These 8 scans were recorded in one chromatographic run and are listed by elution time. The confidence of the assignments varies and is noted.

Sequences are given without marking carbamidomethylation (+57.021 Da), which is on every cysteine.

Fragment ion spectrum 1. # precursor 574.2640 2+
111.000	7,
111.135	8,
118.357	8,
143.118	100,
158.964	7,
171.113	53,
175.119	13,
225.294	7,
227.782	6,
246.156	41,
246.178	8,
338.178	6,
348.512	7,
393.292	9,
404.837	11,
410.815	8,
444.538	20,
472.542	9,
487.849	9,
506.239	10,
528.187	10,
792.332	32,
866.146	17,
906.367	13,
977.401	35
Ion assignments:
y(1) +R 175.119
y(2) +A 246.156
y(4) +ME 506.239
y(7) +GND 792.332
y(8) +N 906.367
y(9) +A 977.401
b(2) +AV 171.113
b(4)-H2O 338.178
a(2) 143.118
Proposed sequence: AVANGNDMEAR (prob. 99%)
Calculated mass: 1146.5088 Da
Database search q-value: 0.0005

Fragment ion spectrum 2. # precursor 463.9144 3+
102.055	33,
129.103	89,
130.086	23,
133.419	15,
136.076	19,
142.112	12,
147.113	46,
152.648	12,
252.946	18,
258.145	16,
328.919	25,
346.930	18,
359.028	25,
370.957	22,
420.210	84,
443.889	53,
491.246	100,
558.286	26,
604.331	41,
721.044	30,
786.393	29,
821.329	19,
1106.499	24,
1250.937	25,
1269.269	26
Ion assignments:
y(1) +K 147.113
y(4) +GSE 420.210
y(5) +A 491.246
y(6) +I 604.331
b(5) 558.286
b(7) +EV 786.393
y(1)-H2O 129.103
y(1)-NH3 130.086
y(2)-H2O 258.145
E immonium 102.055
Proposed sequence: KNDTVEVIAGSEK (prob. 90%)
Calculated mass: 1388.7147 Da
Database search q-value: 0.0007

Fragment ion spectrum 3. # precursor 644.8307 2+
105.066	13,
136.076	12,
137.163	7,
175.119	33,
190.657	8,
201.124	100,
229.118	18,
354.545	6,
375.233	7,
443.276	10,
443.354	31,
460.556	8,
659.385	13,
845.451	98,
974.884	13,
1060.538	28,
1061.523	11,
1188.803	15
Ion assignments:
y(1) +R 175.119
y(3) +TV 375.233
y(6) +GNL 659.385
y(8) +GE 845.451
y(10) +SQ 1060.538
b(2) +DI 229.118
a(2) 201.124
Proposed sequence: DISQGEGNLTVR (prob. 90%)
Calculated mass: 1287.6419 Da
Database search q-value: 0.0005

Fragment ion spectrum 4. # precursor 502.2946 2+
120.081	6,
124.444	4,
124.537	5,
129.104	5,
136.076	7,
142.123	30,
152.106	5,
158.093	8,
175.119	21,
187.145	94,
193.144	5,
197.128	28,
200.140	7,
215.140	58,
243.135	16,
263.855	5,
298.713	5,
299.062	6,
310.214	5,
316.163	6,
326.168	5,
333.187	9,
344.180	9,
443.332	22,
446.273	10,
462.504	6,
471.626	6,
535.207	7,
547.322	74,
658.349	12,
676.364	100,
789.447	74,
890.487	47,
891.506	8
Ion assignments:
y(1) +R 175.119
y(3) +GT 333.187
y(4) +I 446.273
y(5) +T 547.322
y(6) +E 676.364
y(7) +I 789.447
y(8) +T 890.487
b(2) +IT 215.140
y(1)-NH3 158.093
y(3)-NH3 316.163
y(6)-H2O 658.349
b(2)-H2O 197.128
b(3)-H2O 310.214
a(2) 187.145
int IE 243.135
int TIE 344.180
Proposed sequence: ITIETIGTR (prob. 99%)
Calculated mass: 1002.5710 Da
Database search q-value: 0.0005

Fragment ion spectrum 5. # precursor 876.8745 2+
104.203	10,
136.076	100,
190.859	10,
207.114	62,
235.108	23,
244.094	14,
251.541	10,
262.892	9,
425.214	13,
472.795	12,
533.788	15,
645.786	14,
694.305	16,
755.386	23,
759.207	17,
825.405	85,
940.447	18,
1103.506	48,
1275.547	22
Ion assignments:
y(3) +YSR 425.214
y(7) 825.405
y(8) +D 940.447
y(9) +Y 1103.506
y(11) +GD 1275.547
b(2) +AY 235.108
a(2) 207.114
int NE 244.094
Y immonium 136.076
Proposed sequence: AYNEGDYDASIEYSR (prob. 90%)
Calculated mass: 1751.7275 Da
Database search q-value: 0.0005

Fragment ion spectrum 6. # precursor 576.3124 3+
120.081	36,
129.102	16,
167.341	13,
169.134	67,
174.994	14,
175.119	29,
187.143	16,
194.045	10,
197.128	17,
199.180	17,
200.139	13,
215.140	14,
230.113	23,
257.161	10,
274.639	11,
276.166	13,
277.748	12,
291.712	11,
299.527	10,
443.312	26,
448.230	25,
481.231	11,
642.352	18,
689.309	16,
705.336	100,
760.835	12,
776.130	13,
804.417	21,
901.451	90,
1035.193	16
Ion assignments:
y(1) +R 175.119
y(3) +CI 448.230
y(5) +QE 705.336
y(6) +V 804.417
y(7) +P 901.451
b(6) 642.352
a(2) 199.180
int PV-CO 169.134
int LT-CO 187.143
int PV 197.128
int LT 215.140
int TQ 230.113
Proposed sequence: LLTQEGIAPVQECIR (prob. 85%); else something else (prob. 15%)
Calculated mass: 1725.9084 Da
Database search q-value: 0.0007

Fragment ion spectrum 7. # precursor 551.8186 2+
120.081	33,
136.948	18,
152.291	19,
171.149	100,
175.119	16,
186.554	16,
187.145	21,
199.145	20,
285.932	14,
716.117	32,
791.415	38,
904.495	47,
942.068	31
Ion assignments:
y(1) +R 175.119
y(6) 791.415
y(7) +L 904.495
b(2) +VV 199.145
a(2) 171.149
Proposed sequence: VVLTLESWR (prob. 90%)
Calculated mass: 1101.6182 Da
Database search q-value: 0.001

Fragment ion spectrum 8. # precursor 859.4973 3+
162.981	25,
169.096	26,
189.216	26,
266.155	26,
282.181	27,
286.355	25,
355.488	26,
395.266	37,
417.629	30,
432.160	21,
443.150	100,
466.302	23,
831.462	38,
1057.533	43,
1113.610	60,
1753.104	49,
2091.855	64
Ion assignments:
y(12) 1113.610
b(2) +AP 169.096
b(3) +I 282.181
b(4) +L 395.266
b(5) +A 466.302
Proposed sequence: APILAIAGSKDDVVLPSVAQTIAAGAK (prob. 60%); else something else (prob. 40%)

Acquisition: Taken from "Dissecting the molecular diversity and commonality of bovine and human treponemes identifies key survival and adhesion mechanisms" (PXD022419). The sample: material: cell pellet. Digestion protease: trypsin. Source instrument: Q Exactive.